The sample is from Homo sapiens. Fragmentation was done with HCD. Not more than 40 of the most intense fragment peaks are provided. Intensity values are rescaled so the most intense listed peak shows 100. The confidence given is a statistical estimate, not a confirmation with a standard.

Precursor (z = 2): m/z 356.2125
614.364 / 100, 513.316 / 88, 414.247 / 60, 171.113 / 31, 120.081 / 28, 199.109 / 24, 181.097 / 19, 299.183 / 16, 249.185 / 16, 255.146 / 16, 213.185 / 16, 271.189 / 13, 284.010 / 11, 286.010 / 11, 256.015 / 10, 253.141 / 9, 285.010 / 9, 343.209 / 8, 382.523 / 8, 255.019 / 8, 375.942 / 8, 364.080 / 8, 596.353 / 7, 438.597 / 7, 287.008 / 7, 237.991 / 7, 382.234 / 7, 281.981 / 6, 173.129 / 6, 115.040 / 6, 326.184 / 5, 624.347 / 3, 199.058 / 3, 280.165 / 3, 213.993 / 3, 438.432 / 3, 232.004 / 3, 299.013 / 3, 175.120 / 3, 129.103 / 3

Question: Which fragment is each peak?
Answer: 175.120 -> y1 | 343.209 -> y3 | 414.247 -> y4 | 513.316 -> y5 | 614.364 -> y6 | 199.109 -> b2 | 255.146 -> y2-17 | 326.184 -> y3-17 | 596.353 -> y6-18 | 181.097 -> b2-18 | 280.165 -> b3-18 | 171.113 -> a2

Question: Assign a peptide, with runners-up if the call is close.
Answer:
1) PTVAAPR	99%

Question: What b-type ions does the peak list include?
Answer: b2.

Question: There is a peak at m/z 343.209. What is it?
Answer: The annotation at m/z 343.209 is y3, which stands for the last 3 residues (APR), charge 1+.

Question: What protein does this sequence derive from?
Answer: Programmed cell death protein 2-like (PDCD2L, Q9BRP1), residues 40 to 46.

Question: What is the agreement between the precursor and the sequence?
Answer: Referenced to the computed m/z of 356.2110, the error is +4.1 ppm.